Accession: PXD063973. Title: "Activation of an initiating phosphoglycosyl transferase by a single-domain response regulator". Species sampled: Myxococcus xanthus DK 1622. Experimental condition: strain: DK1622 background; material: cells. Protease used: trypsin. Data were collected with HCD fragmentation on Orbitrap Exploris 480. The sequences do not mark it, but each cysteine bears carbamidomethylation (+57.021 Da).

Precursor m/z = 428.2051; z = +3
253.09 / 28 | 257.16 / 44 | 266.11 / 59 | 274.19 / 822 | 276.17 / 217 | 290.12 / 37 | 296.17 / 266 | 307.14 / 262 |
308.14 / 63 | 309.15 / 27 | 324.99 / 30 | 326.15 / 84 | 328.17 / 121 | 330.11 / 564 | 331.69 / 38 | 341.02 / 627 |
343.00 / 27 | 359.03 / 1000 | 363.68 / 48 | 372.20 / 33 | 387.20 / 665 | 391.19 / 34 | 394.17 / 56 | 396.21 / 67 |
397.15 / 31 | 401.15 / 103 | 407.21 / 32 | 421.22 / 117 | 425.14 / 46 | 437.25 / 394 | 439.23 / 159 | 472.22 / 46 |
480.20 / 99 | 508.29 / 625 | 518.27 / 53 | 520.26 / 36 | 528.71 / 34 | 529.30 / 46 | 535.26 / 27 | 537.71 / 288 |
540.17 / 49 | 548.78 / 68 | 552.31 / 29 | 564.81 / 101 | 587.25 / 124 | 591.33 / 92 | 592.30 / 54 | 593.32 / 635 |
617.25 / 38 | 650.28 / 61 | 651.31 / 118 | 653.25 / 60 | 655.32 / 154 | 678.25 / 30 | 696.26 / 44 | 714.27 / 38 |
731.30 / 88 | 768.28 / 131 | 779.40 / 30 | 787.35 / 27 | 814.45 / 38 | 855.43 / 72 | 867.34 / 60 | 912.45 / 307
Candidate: M[Oxidation]YQGAHAAYVR
How sure: 80%
Could also be: n/a
Precursor neutral mass: 1281.593 Da
Ion assignments: 257.16 [y2-NH3], 274.19 [y2], 437.25 [y3], 508.29 [y4]